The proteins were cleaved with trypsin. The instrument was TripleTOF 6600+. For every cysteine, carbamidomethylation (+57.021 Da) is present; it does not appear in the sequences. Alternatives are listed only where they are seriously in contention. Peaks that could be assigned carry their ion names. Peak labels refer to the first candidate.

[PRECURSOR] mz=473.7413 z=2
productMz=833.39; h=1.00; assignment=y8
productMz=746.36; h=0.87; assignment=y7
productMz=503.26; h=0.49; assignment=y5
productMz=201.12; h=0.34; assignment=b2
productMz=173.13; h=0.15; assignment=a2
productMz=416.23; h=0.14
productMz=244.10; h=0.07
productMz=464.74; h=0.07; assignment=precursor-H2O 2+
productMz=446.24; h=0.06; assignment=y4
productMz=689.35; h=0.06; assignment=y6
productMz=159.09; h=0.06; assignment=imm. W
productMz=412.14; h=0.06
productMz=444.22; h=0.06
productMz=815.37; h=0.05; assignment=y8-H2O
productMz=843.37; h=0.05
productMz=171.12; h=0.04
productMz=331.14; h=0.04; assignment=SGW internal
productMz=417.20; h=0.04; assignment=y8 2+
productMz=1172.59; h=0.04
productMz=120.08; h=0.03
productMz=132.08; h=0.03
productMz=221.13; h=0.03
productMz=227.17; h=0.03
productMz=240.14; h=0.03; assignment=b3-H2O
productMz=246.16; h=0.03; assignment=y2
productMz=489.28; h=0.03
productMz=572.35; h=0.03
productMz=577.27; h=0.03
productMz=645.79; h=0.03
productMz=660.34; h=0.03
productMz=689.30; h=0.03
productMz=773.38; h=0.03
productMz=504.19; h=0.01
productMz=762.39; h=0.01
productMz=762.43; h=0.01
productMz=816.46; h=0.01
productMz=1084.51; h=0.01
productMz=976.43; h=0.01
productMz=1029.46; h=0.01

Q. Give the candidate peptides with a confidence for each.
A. ISGWGEAAR - 0.99

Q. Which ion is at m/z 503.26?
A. The signal at m/z 503.26 corresponds to y5, namely the last 5 residues (GEAAR), charge 1+.

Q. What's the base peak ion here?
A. What appears at m/z 833.39 is y8, namely the last 8 residues (SGWGEAAR), charge 1+.